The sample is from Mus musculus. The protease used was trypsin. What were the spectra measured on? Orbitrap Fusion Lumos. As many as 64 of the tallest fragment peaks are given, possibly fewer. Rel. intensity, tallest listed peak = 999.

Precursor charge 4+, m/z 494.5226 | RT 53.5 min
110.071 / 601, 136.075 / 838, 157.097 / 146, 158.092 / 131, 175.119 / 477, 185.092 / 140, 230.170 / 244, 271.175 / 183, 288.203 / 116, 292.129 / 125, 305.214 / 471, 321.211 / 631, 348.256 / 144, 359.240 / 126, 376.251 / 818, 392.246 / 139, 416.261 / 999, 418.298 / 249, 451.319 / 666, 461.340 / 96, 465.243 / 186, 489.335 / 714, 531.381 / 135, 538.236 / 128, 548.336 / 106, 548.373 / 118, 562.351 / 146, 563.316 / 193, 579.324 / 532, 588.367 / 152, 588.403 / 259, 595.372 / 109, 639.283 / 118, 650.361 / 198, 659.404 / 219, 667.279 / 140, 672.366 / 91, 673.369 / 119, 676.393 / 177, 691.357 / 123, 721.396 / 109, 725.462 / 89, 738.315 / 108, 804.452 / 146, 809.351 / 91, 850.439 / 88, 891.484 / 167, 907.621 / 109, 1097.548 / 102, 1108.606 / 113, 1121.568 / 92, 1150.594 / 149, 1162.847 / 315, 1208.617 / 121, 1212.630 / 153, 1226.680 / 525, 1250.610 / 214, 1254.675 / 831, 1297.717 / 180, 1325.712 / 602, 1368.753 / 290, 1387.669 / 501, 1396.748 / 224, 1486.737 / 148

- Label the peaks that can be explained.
  175.12 (y1), 288.20 (y2), 359.24 (y3), 416.26 (y4), 579.32 (y5), 650.36 (y6), 721.40 (y7), 850.44 (y8), 1121.57 (y10), 1250.61 (y11), 1387.67 (y12), 1486.74 (y13), 376.25 (b1), 489.34 (b2), 588.40 (b3), 725.46 (b4), 563.32 (b7^2), 1254.68 (b8), 1325.71 (b9), 1396.75 (b10), 158.09 (y1-NH3), 271.18 (y2-NH3), 1108.61 (b7-NH3), 348.26 (a1), 461.34 (a2), 1226.68 (a8), 1297.72 (a9), 1368.75 (a10), 292.13 (AYG internal), 538.24 (HERD internal), 110.07 (immonium H), 136.08 (immonium Y), 305.21 (cleaved tag)

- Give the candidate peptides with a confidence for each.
  (tmtpro)-ALVHERDEAAYGALR - firm, 99%

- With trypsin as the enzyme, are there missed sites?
  Number missed: 1, directly after R6.